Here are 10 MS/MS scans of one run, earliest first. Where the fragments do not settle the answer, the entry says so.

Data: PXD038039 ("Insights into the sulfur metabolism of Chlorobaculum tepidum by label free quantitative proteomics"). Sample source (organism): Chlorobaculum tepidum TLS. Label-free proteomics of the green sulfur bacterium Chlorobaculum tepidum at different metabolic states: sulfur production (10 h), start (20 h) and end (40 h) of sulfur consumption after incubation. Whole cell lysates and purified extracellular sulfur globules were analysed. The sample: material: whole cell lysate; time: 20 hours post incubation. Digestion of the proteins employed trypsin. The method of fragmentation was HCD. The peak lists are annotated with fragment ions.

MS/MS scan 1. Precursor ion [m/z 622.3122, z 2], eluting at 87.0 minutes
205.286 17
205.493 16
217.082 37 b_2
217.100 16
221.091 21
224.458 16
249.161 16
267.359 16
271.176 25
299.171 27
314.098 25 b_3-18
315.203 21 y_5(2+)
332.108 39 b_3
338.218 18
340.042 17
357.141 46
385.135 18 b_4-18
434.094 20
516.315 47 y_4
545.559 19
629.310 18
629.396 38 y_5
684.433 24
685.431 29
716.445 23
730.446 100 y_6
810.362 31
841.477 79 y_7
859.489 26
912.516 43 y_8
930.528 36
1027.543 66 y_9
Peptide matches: {"TDDAE[-18.0106]TIEIVR": "toss-up", "TDD[-18.0106]AETIEIVR": "long shot"}
The fragments leave the site open.

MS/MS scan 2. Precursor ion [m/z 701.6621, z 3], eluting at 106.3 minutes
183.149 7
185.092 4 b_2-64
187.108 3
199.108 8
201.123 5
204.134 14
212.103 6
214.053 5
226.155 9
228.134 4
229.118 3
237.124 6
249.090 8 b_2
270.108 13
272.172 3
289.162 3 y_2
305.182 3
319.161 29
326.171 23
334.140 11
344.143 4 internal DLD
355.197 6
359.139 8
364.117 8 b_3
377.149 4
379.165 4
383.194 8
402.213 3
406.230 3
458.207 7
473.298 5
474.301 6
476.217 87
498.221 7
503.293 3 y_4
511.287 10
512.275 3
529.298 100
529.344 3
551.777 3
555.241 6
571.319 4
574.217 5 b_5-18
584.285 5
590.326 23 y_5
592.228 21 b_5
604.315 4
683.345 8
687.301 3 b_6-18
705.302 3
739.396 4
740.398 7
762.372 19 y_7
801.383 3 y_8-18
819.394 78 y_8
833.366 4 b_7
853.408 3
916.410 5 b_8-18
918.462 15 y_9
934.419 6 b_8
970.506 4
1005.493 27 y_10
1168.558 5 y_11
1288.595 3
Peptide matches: {"TM[+15.9949]DLDLQTYSVGGDSTINR at M+1": "near certain"}

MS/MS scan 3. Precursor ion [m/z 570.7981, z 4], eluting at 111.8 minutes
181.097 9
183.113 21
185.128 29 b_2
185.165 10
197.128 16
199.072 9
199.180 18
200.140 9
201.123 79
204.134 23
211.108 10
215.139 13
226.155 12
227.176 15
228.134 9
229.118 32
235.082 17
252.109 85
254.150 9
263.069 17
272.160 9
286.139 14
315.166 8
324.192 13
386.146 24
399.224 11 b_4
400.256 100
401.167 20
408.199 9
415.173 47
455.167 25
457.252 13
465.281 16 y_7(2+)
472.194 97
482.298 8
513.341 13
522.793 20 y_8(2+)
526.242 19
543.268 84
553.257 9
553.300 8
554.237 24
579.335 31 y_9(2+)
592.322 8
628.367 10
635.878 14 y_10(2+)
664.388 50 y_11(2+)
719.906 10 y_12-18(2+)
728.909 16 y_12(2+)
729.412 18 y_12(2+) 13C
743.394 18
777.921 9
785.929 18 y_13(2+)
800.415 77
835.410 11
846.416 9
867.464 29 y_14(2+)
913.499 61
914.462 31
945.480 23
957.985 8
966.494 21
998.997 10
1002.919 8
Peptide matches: {"IAVDM[+15.9949]YNEGLIDEKEVLRR at M+1": "near certain"}

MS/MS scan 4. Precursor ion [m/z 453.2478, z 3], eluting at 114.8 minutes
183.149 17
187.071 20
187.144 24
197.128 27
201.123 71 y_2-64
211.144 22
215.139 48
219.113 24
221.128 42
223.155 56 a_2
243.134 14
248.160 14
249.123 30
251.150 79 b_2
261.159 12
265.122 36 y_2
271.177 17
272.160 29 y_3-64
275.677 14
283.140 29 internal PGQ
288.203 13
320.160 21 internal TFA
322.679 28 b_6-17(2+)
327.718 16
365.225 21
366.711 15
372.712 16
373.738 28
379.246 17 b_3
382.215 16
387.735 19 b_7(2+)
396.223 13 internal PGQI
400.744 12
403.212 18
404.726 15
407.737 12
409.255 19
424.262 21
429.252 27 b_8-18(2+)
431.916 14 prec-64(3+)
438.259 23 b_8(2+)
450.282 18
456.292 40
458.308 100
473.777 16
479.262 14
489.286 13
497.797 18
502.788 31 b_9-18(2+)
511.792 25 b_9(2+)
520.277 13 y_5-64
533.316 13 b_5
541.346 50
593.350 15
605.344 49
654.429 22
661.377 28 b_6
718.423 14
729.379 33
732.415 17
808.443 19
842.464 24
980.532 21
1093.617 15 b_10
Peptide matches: {"HLKPGQITFAVM[+15.9949]": "near certain"}

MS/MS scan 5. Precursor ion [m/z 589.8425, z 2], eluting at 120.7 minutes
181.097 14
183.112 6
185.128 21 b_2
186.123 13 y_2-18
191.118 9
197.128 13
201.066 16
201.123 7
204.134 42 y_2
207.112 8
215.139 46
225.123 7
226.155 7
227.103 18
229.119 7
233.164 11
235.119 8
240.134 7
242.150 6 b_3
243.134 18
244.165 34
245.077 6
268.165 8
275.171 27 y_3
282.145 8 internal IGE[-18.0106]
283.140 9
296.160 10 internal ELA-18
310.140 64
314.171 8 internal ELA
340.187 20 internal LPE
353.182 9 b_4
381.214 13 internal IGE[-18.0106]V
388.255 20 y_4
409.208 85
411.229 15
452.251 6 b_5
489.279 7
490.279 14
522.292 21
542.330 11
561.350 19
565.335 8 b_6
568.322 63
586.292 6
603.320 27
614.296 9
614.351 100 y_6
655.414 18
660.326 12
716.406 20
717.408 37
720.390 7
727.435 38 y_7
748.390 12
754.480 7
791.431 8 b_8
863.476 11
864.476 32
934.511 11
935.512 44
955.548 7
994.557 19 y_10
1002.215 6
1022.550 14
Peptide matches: {"AIGE[-18.0106]VLPELAGK": "very likely"}

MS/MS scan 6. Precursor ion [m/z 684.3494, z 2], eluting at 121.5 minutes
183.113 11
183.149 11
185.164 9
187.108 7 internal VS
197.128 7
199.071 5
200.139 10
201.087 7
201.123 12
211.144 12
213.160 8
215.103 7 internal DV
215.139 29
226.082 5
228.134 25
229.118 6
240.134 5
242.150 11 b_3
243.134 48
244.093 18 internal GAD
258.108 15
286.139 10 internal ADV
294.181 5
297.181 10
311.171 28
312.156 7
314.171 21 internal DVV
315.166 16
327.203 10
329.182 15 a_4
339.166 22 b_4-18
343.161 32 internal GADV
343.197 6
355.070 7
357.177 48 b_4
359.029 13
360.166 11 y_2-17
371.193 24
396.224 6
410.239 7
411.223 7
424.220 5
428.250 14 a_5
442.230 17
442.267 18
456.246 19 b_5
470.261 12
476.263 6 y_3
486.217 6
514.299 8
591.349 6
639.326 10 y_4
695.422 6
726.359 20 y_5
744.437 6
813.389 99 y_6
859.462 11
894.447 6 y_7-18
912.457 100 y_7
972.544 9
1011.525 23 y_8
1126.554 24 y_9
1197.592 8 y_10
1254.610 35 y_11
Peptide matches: {"IGADVVSSYVW[+15.9949]R": "likely"}

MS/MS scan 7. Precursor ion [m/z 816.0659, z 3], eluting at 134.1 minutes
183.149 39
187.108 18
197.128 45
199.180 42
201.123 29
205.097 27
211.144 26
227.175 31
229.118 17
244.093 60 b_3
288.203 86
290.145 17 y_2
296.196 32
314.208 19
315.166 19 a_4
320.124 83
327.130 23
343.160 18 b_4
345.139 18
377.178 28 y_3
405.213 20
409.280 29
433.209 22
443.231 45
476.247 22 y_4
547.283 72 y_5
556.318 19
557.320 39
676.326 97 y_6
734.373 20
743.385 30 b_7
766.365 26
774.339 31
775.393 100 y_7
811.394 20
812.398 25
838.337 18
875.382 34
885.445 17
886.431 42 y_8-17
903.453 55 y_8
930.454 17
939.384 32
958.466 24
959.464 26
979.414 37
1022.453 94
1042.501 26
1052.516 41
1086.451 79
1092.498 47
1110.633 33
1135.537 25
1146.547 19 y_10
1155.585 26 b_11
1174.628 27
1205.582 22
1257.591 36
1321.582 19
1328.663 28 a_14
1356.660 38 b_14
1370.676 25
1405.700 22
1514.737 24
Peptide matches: {"GADVMLRPLSDGSGWQVEAVSDR at M+1": "near certain"}

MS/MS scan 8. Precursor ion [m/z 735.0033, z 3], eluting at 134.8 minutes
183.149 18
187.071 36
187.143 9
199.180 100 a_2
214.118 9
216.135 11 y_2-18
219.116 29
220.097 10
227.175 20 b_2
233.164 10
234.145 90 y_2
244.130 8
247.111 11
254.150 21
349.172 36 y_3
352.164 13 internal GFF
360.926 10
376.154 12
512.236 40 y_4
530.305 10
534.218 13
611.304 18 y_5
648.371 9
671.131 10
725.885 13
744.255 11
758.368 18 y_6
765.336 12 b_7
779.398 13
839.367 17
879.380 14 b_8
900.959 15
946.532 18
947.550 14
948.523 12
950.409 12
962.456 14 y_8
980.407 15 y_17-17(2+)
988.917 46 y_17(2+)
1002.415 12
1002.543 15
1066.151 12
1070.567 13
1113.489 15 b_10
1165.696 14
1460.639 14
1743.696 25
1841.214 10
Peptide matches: {"IIGENTDNYAQGFFVYDSK with a sodium ion in place of a proton (+21.982 Da); the site is not settled": "very likely"}

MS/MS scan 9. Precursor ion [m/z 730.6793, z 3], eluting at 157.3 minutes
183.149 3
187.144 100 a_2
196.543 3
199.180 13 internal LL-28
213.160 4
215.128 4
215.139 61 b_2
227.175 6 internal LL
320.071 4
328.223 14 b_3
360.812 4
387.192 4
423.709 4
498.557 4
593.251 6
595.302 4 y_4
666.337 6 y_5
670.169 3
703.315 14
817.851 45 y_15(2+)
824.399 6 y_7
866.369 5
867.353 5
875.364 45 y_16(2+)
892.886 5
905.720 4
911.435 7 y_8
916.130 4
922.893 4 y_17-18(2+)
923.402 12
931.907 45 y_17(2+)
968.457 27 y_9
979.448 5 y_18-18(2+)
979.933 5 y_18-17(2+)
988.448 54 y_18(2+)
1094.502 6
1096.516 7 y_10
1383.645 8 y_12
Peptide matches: {"TLLLDGGDTWQGSGTAFWSR with a sodium ion in place of a proton (+21.982 Da) (unlocalised)": "very likely"}

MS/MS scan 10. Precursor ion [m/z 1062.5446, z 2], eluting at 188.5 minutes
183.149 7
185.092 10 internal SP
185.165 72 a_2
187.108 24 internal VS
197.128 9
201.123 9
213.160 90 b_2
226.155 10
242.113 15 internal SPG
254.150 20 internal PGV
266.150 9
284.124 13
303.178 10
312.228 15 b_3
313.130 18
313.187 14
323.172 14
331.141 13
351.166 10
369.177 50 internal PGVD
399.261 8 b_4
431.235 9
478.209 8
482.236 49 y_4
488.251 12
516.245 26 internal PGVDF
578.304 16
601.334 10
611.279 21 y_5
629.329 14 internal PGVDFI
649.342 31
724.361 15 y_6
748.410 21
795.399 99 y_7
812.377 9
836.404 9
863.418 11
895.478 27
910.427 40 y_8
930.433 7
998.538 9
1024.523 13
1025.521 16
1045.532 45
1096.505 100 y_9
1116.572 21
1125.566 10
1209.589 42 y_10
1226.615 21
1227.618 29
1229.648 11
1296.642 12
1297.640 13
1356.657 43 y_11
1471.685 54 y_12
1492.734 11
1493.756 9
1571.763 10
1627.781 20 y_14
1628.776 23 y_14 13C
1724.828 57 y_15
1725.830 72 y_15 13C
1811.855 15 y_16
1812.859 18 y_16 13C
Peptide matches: {"LVVSPGVDFIWDAIEGYSR at M+1": "near certain"}